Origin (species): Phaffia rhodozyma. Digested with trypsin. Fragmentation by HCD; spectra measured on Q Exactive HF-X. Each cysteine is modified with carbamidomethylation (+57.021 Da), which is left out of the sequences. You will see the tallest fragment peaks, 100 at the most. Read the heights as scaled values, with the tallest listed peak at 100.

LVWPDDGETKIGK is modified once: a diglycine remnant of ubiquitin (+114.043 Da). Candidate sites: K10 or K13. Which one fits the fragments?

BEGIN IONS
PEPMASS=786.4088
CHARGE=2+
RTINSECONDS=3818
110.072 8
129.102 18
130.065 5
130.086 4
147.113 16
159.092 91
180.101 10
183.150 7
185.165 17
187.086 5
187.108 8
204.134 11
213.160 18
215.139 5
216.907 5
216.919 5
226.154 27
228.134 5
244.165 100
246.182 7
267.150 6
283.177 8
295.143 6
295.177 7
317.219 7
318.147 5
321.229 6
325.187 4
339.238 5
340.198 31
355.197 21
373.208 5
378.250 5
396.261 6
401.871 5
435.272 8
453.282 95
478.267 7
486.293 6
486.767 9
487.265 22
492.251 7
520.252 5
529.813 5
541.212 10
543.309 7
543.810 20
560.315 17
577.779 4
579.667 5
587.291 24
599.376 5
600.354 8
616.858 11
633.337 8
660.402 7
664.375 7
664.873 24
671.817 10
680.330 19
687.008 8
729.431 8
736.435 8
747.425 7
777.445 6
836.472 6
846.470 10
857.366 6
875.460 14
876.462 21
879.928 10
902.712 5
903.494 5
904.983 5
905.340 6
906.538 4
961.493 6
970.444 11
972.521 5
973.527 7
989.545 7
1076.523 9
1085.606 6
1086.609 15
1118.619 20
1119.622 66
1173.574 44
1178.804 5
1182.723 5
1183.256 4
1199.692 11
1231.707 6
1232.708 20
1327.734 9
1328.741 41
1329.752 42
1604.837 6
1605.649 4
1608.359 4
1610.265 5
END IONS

The modification is located at K10, i.e. LVWPDDGETK[GG]IGK. Supporting ion data: y1 at 147.113, y2 at 204.134 and y3 at 317.219. Fit: K10, not K13.

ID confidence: high, 99%
Marked peaks: 129.102 -> y1-H2O; 130.086 -> y1-NH3; 147.113 -> y1; 159.092 -> immonium W; 185.165 -> a2; 187.108 -> y2-NH3; 204.134 -> y2; 213.160 -> b2; 317.219 -> y3; 587.291 -> y10++; 660.402 -> y5; 671.817 -> y11-NH3++; 680.330 -> y11++; 846.470 -> y7; 961.493 -> y8; 1076.523 -> y9; 1173.574 -> y10